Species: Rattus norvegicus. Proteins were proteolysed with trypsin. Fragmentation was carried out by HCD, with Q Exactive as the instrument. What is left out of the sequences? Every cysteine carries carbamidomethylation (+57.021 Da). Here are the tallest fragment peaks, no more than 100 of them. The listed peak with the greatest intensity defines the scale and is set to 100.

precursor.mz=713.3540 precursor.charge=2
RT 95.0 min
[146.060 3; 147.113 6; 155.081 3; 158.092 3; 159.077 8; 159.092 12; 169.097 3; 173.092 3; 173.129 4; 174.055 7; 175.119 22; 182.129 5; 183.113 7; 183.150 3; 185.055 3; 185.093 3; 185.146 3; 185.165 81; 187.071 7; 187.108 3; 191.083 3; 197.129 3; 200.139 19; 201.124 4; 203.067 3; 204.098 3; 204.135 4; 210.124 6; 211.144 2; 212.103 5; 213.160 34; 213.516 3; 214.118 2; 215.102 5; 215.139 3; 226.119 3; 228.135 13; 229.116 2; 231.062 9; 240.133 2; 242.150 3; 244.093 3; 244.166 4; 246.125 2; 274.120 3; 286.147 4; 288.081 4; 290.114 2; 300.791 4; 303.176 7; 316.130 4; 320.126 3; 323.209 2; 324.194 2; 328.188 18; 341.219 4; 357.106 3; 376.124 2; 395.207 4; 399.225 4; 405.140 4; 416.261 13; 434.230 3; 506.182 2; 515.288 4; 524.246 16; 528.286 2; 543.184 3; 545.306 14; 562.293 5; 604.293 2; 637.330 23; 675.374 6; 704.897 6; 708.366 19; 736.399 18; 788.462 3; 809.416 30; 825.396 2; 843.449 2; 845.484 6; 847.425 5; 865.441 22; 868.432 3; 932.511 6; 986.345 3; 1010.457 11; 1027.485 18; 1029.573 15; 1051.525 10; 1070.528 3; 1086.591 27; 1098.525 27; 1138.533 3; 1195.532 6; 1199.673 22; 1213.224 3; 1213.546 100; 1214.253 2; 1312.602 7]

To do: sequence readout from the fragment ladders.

Precursor: m/z 713.3540; charge: 2+; neutral mass: 1424.693 Da.

Start at 19.018 (water plus a proton) and follow the y series from the C-terminus:
y1 175.119: +156.101 = R
y2 303.176: +128.057 = Q
y3 416.261: +113.085 = L/I
y4 545.306: +129.045 = E
y5 708.366: +163.060 = Y
y6 809.416: +101.050 = T
y? 1027.485: +218.069 = perhaps A + M(+15.99), or M + S (order unknown)
y? 1098.525: +71.040 = A
y? 1213.546: +115.021 = D
y? 1312.602: +99.056 = V
Remainder from the last y ion to MH+: 113.10 = L/I

For the b series, read from the N-terminus and start from a proton (1.007):
b2 213.160: +212.153 = perhaps L/I + V (order unknown)
b3 328.188: +115.028 = D
b4 399.225: +71.037 = A
b? 1010.457: +611.232 = an unassigned stretch
Step from the last b ion to MH+ less water: 397.23 = an unassigned stretch

That gives LVDA<gap 218.069>TYELQR; these steps do not settle the rest. Mass does not tell L from I, so L stands for either.

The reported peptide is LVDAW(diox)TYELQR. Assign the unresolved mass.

- W(diox): calculated 218.069, observed 218.069
The whole peptide comes to 1424.694 Da, against 1424.693 measured.

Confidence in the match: very likely, 90%
Peak assignments: 175.119 y1, 303.176 y2, 416.261 y3, 545.306 y4, 708.366 y5, 809.416 y6, 1027.485 y7, 1098.525 y8, 1213.546 y9, 1312.602 y10, 213.160 b2, 328.188 b3, 399.225 b4, 1010.457 b8, 158.092 y1-NH3, 286.147 y2-NH3, 528.286 y4-NH3, 1195.532 y9-H2O, 185.165 a2, 159.077 internal DA-CO, 187.071 internal DA, 187.108 internal VD-CO, 215.102 internal VD, 242.150 internal LQ, 290.114 internal AW(diox), 320.126 internal W(diox)T, 405.140 internal DAW(diox), 159.092 imm W